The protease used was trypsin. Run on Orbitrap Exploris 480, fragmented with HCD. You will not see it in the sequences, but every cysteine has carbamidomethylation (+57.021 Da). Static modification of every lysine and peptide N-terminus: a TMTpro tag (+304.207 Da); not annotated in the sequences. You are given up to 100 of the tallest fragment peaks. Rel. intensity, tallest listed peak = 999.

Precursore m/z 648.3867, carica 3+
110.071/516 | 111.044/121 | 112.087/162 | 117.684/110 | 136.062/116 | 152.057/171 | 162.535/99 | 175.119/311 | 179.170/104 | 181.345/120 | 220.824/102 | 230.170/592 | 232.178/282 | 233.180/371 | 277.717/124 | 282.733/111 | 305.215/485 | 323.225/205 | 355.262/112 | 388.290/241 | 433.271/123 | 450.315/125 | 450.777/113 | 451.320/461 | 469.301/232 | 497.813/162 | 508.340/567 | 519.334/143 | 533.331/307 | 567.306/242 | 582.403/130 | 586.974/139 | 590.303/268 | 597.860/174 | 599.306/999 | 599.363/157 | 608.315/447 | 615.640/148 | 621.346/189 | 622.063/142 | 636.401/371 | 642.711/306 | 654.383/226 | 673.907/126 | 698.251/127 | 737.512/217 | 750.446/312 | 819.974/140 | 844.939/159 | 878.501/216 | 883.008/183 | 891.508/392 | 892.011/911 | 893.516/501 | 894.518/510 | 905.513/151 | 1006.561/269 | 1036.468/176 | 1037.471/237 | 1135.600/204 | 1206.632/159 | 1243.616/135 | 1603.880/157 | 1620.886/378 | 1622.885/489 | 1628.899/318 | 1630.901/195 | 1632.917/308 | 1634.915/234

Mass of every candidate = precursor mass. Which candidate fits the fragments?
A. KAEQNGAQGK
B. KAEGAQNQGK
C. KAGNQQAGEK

B.

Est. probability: 0.99
Assignments: 305.215 [whole tag]; 451.320 [y1]; 469.301 [b3^2]; 497.813 [b4^2]; 508.340 [y2]; 533.331 [b5^2]; 636.401 [y3]; 642.711 [p-NH3^3]; 654.383 [b7^2]; 737.512 [b1]; 750.446 [y4]; 878.501 [y5]; 1006.561 [y7]; 1135.600 [y8]; 1206.632 [y9]